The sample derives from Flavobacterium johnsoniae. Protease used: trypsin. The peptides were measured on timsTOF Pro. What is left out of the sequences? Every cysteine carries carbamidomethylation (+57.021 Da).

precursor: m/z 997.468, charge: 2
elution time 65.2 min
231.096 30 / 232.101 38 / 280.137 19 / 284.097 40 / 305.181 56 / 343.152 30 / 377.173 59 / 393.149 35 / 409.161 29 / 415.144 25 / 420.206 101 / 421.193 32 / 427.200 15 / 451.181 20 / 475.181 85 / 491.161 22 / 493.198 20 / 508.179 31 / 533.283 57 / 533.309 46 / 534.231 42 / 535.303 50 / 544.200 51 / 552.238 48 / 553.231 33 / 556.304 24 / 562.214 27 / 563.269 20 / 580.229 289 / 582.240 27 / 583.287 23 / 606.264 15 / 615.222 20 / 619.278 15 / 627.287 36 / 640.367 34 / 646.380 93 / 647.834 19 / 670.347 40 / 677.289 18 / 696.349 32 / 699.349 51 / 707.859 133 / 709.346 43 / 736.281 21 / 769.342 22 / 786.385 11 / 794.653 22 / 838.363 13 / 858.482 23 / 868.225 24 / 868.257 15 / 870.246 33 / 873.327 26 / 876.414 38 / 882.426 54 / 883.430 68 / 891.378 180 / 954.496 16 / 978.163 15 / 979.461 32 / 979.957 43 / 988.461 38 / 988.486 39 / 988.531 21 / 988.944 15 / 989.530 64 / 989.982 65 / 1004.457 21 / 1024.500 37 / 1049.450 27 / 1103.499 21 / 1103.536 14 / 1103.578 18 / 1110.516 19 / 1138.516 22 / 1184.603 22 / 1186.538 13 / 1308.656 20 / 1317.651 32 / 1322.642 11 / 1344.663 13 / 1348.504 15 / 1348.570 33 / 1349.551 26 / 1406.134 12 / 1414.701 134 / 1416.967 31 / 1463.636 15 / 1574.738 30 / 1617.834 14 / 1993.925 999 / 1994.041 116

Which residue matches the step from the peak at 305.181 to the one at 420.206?
The gap amounts to 115.025; the matching residue is aspartate (D) at residue mass 115.027.

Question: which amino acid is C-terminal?
The residue is lysine (K).

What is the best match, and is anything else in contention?
  TEFDSPDVDNEVLIDASK (prob. 0.99)

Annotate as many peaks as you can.
231.10: b2 | 305.18: y3 | 420.21: y4 | 475.18: b4-H2O | 493.20: b4 | 533.28: y5 | 562.21: b5-H2O | 580.23: b5 | 646.38: y6 | 677.29: b6 | 699.35: y13-NH3 2+ | 707.86: y13 2+ | 882.43: y16 2+ | 891.38: b8 | 988.46: precursor-H2O 2+ | 988.53: y9 | 988.94: precursor-NH3 2+ | 1103.58: y10 | 1184.60: y11-H2O | 1317.65: y12 | 1348.57: b12 | 1414.70: y13 | 1574.74: b14 | 1993.93: precursor

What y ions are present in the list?
y3, y4, y5, y6, y9, y10, y12, y13 and y16.